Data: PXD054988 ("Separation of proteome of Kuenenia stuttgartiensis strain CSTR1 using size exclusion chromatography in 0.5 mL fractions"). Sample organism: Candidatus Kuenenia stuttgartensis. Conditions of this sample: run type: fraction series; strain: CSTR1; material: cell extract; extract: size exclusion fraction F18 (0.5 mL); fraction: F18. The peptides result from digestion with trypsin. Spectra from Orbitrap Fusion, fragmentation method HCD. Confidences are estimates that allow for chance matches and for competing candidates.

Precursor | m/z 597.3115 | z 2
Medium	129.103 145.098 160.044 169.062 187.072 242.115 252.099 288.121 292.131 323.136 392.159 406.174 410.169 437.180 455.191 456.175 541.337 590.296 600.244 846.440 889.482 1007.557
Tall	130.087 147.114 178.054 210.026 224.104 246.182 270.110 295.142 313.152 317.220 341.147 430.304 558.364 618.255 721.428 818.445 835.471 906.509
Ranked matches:
- EGTANYQLAVK, probability 0.99
PTMs: none
Molecular formula: C52H84N14O18
Source protein: Ketol-acid reductoisomerase (NADP(+)) (ilvC, Q1PW68)
Measured neutral mass: 1192.608 Da
Residues whose order the peaks leave open: E1-G2
Peak labels: 147.114 y1 | 246.182 y2 | 317.220 y3 | 430.304 y4 | 558.364 y5 | 721.428 y6 | 835.471 y7 | 906.509 y8 | 1007.557 y9 | 187.072 b2 | 288.121 b3 | 129.103 y1-H2O | 130.087 y1-NH3 | 541.337 y5-NH3 | 818.445 y7-NH3 | 889.482 y8-NH3 | 169.062 b2-H2O | 270.110 b3-H2O | 341.147 b4-H2O | 455.191 b5-H2O | 456.175 b5-NH3 | 618.255 b6-H2O | 292.131 YQ internal | 406.174 NYQ internal